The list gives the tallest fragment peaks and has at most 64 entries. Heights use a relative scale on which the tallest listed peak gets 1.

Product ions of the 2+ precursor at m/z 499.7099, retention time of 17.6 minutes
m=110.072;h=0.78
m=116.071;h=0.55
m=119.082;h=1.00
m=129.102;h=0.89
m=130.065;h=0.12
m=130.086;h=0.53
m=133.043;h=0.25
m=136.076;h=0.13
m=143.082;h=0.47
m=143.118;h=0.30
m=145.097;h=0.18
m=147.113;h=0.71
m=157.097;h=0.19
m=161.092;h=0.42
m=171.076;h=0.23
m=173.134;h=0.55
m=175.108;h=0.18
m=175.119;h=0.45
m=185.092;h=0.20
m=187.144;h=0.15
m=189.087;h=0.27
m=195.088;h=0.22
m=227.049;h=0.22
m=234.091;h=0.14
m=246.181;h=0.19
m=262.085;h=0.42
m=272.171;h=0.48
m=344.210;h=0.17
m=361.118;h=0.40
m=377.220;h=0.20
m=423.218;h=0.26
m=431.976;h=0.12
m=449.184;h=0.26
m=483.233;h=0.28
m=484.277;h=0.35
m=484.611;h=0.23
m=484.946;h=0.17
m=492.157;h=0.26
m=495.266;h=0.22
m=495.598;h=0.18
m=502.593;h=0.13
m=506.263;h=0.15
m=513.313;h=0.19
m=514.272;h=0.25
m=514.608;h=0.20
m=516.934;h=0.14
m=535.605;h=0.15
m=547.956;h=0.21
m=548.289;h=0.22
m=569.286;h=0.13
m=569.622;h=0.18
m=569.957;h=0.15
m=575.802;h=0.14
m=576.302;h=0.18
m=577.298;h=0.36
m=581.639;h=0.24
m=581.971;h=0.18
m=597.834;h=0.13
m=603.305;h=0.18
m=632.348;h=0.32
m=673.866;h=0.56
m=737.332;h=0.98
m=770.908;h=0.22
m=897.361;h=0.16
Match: TC(cam)C(cam)AEMVK
Confidence: 99%
Elemental formula: C38H67N11O14S3
Bond coverage: 7 of 7
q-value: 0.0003
From protein: Queuine tRNA-ribosyltransferase catalytic subunit 1 (A0A0F7SM57)
Position in protein: 204-211
Organism: Phaffia rhodozyma
Labelled peaks:
m=110.072;h=0.78 "unassigned"
m=116.071;h=0.55 "unassigned"
m=119.082;h=1.00 "unassigned"
m=129.102;h=0.89 "y1-H2O"
m=130.065;h=0.12 "unassigned"
m=130.086;h=0.53 "y1-NH3"
m=133.043;h=0.25 "immonium C(cam)"
m=136.076;h=0.13 "unassigned"
m=143.082;h=0.47 "unassigned"
m=143.118;h=0.30 "unassigned"
m=145.097;h=0.18 "unassigned"
m=147.113;h=0.71 "y1"
m=157.097;h=0.19 "unassigned"
m=161.092;h=0.42 "unassigned"
m=171.076;h=0.23 "unassigned"
m=173.134;h=0.55 "unassigned"
m=175.108;h=0.18 "unassigned"
m=175.119;h=0.45 "unassigned"
m=185.092;h=0.20 "unassigned"
m=187.144;h=0.15 "unassigned"
m=189.087;h=0.27 "unassigned"
m=195.088;h=0.22 "unassigned"
m=227.049;h=0.22 "unassigned"
m=234.091;h=0.14 "a2"
m=246.181;h=0.19 "y2"
m=262.085;h=0.42 "b2"
m=272.171;h=0.48 "unassigned"
m=344.210;h=0.17 "unassigned"
m=361.118;h=0.40 "internal-C(cam)AE"
m=377.220;h=0.20 "y3"
m=423.218;h=0.26 "unassigned"
m=431.976;h=0.12 "unassigned"
m=449.184;h=0.26 "y7 2+"
m=483.233;h=0.28 "unassigned"
m=484.277;h=0.35 "unassigned"
m=484.611;h=0.23 "unassigned"
m=484.946;h=0.17 "unassigned"
m=492.157;h=0.26 "internal-C(cam)AEM"
m=495.266;h=0.22 "unassigned"
m=495.598;h=0.18 "unassigned"
m=502.593;h=0.13 "unassigned"
m=506.263;h=0.15 "y4"
m=513.313;h=0.19 "unassigned"
m=514.272;h=0.25 "unassigned"
m=514.608;h=0.20 "unassigned"
m=516.934;h=0.14 "unassigned"
m=535.605;h=0.15 "unassigned"
m=547.956;h=0.21 "unassigned"
m=548.289;h=0.22 "unassigned"
m=569.286;h=0.13 "unassigned"
m=569.622;h=0.18 "unassigned"
m=569.957;h=0.15 "unassigned"
m=575.802;h=0.14 "unassigned"
m=576.302;h=0.18 "unassigned"
m=577.298;h=0.36 "y5"
m=581.639;h=0.24 "unassigned"
m=581.971;h=0.18 "unassigned"
m=597.834;h=0.13 "unassigned"
m=603.305;h=0.18 "unassigned"
m=632.348;h=0.32 "unassigned"
m=673.866;h=0.56 "unassigned"
m=737.332;h=0.98 "y6"
m=770.908;h=0.22 "unassigned"
m=897.361;h=0.16 "y7"

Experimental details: The sample was taken from Phaffia rhodozyma. The sample: strain: CBS 6938; material: cells; time: 12 h culture; extract: K-ε-GG ubiquitin remnant peptide enrichment. The digest was prepared with trypsin. Peptides were fragmented with HCD and the spectra were recorded on Q Exactive HF-X.